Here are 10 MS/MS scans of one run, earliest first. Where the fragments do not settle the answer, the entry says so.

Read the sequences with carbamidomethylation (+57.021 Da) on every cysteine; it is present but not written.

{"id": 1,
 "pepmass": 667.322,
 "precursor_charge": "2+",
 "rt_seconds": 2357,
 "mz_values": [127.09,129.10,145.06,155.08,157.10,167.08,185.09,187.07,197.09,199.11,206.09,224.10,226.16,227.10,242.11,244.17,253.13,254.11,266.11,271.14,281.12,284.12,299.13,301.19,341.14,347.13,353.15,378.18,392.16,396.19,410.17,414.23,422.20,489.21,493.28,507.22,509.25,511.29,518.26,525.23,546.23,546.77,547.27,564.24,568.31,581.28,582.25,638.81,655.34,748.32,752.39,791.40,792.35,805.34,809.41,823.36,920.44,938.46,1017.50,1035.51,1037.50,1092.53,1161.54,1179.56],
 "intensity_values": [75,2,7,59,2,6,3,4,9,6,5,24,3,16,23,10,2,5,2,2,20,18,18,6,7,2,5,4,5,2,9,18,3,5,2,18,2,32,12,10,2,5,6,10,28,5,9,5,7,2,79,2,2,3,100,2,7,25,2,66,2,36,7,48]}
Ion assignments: nothing assigned
Top candidate: unassigned

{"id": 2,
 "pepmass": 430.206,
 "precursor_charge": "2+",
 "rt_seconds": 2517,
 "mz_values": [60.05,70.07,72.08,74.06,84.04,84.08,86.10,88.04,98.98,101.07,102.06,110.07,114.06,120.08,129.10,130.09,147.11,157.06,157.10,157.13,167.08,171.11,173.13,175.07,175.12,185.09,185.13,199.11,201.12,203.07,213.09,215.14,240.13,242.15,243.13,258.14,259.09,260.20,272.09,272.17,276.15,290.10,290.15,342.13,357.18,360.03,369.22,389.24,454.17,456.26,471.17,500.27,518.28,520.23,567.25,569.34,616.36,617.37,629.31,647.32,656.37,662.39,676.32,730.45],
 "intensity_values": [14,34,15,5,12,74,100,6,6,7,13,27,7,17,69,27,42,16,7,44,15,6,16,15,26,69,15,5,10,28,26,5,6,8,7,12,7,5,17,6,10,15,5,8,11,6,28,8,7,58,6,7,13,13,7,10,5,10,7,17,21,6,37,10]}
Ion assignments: nothing assigned
Top candidate: unidentified

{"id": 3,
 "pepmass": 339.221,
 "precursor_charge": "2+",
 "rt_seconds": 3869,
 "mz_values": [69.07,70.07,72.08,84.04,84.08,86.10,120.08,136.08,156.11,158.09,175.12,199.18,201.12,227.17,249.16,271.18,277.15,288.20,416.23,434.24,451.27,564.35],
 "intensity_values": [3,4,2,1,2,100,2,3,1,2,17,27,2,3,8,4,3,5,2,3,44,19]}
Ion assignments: nothing assigned
Top candidate: none found

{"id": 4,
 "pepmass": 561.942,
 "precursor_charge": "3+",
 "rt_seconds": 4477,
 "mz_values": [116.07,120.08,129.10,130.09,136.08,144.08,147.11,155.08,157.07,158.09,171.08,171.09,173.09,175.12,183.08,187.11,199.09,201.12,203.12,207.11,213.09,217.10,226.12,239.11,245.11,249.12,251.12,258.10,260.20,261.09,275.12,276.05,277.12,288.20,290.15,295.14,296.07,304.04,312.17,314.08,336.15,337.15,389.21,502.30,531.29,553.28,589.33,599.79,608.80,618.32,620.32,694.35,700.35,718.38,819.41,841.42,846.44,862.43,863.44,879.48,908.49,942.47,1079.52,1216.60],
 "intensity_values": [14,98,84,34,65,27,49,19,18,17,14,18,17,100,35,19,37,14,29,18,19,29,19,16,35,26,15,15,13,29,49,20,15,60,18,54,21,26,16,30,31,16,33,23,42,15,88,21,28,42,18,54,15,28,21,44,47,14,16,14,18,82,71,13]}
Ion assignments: nothing assigned
Top candidate: unknown

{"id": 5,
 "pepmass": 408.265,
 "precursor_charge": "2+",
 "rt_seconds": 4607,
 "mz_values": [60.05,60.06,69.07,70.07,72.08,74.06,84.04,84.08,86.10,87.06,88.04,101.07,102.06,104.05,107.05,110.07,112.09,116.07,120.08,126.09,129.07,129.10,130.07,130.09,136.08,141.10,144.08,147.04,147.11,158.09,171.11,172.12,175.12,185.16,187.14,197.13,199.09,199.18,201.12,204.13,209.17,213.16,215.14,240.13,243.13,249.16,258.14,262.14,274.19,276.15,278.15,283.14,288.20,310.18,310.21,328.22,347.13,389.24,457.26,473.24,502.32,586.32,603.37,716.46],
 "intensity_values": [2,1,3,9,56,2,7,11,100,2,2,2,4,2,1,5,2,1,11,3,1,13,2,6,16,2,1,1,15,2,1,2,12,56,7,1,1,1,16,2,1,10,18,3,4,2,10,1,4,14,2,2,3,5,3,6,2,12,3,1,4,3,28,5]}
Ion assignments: imm(V) 72.08, imm(T) 74.06, imm(E-H2O) 84.04, imm(K-NH3) 84.08, imm(L/I) 86.10, imm(E) 102.06, y1-H2O 129.10, y1-NH3 130.09, y1 147.11, a2 185.16, internal IT-CO 187.14, internal IT-H2O 197.13, b2 213.16, internal IT 215.14, internal IE 243.13, y2-H2O 258.14, y2 276.15, internal ITL-H2O 310.21, internal ITL 328.22, y3 389.24, internal TLIE 457.26, y4 502.32, y5 603.37, y6 716.46
Top candidate: VITLIEK [70%]; else VLTLIEK [25%]
Mass alone cannot separate the I and L versions.

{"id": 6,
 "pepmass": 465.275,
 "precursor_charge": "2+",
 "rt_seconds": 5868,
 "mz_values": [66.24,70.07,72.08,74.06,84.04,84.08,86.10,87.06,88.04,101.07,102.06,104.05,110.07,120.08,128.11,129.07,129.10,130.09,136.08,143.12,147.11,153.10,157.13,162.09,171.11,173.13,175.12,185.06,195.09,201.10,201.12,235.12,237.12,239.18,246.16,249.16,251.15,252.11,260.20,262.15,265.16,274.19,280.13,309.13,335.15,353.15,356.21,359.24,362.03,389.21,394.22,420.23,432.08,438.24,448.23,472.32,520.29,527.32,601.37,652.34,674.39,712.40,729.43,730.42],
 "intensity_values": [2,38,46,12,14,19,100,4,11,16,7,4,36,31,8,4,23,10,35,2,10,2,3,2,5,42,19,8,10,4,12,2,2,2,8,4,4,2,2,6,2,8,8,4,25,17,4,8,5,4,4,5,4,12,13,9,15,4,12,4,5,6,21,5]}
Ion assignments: imm(E-H2O) 84.04, imm(L/I) 86.10, imm(Q) 101.07, imm(E) 102.06, a2 173.13, y1 175.12, b2 201.12, y2 246.16, y6-H2O++ 356.21, y3 359.24, y4 472.32, y5 601.37, y6-NH3 712.40, y6 729.43
Top candidate: SLQELLAR [85%]; else LSQELALR [5%]
More than one peptide fits the precursor and some of the fragments.
Bond coverage: 6 of 7

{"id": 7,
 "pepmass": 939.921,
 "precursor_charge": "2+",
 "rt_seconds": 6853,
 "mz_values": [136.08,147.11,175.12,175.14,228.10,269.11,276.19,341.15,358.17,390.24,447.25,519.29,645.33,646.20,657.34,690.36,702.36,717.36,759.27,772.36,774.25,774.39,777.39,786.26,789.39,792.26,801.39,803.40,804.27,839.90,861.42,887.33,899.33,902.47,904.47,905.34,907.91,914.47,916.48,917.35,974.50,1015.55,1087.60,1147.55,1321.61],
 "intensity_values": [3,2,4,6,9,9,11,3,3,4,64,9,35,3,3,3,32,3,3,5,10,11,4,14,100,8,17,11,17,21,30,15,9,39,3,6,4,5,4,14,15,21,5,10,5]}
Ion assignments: nothing assigned
Top candidate: unidentified

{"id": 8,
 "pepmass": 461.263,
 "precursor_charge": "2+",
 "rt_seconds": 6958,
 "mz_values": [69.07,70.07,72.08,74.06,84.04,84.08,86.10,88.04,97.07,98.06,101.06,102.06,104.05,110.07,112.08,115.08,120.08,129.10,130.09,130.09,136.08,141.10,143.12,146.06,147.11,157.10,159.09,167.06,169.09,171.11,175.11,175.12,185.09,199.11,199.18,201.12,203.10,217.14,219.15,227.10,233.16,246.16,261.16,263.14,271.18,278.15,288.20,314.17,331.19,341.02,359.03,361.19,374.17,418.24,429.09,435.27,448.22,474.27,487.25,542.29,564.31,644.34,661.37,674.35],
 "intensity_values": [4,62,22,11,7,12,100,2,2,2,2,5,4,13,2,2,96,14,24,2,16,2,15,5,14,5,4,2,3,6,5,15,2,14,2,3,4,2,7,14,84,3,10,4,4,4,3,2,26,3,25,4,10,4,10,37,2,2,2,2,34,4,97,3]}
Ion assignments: imm(P) 70.07, imm(E-H2O) 84.04, imm(L/I) 86.10, imm(E) 102.06, imm(F) 120.08, y1 175.12, internal PE-CO 199.11, internal PE 227.10, a2 233.16, b2 261.16, y2-NH3 271.18, y2 288.20, y5++ 331.19, internal PEF 374.17, y3-NH3 418.24, y3 435.27, b4 487.25, y4 564.31, y5-NH3 644.34, y5 661.37
Top candidate: FIPEFIR [75%]; else none of these [25%]

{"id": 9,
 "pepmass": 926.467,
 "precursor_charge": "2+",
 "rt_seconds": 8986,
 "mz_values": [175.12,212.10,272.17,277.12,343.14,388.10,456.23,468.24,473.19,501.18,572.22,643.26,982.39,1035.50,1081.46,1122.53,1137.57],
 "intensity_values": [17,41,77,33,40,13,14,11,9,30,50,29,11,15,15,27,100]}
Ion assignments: y1 175.12, y2 272.17, b2 277.12, y9 1035.50, y10 1122.53
Top candidate: EFILNISPYAPYGDPR [80%]; else none of these [20%]

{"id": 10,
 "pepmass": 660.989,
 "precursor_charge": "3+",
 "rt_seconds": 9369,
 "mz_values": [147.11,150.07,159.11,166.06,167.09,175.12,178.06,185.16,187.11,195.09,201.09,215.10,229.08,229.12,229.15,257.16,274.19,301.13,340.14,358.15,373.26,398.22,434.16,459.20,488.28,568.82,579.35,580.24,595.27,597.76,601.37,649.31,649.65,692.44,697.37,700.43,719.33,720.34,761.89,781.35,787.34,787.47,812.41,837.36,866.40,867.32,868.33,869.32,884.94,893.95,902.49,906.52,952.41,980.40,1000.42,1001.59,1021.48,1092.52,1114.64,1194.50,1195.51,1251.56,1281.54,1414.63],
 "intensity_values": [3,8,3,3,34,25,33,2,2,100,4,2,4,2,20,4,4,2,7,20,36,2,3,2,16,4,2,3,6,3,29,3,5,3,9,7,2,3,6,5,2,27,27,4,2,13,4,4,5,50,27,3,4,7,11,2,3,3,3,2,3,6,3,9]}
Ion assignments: nothing assigned
Top candidate: no reliable match

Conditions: Sample origin: Mus musculus. Sample conditions: material: whole brain lysate immunoprecipitate; treatment: anti-Gαo IP, GDP; dose: 100 µM nucleotide; extract: gel plug in-gel tryptic digest. Digest: trypsin. The mass spectrometer was Q Exactive Plus.